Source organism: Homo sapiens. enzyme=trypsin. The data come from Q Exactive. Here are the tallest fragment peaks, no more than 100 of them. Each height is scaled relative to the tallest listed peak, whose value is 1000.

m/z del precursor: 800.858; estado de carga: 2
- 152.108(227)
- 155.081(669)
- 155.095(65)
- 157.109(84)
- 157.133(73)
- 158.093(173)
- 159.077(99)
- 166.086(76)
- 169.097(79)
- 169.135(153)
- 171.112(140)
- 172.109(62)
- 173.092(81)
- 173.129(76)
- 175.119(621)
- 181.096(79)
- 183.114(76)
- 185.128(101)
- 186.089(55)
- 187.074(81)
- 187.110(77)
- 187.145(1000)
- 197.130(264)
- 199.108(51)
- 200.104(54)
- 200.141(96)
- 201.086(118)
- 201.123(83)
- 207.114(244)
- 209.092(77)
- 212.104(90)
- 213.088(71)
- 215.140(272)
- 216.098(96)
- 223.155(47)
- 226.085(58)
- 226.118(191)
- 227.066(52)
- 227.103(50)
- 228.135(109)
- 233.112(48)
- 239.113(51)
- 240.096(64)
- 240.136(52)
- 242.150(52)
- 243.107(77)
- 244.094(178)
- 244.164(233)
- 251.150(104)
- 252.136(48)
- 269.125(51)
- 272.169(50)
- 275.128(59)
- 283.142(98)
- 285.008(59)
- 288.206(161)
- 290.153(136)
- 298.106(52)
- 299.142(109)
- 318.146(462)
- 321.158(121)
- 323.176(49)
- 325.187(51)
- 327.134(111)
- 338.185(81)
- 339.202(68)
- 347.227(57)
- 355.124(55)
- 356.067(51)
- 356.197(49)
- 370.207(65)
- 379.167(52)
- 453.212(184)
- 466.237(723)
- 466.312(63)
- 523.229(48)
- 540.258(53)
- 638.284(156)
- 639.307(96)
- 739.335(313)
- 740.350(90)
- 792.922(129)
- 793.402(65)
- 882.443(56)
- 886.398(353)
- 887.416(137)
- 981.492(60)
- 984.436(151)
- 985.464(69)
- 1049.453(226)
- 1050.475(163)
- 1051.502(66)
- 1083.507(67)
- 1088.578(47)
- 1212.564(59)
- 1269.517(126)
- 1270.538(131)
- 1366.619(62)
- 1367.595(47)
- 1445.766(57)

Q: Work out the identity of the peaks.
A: 175.12 = y1 | 338.19 = y2 | 466.24 = y4 | 638.28 = y6 | 739.34 = y7 | 886.40 = y8 | 1049.45 = y9 | 1366.62 = y12 | 157.11 = y1-H2O | 158.09 = y1-NH3 | 321.16 = y2-NH3 | 207.11 = a2 | 318.15 = internal YPG

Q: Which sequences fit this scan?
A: AYPGYYFTGDGAYR (prob. 0.99)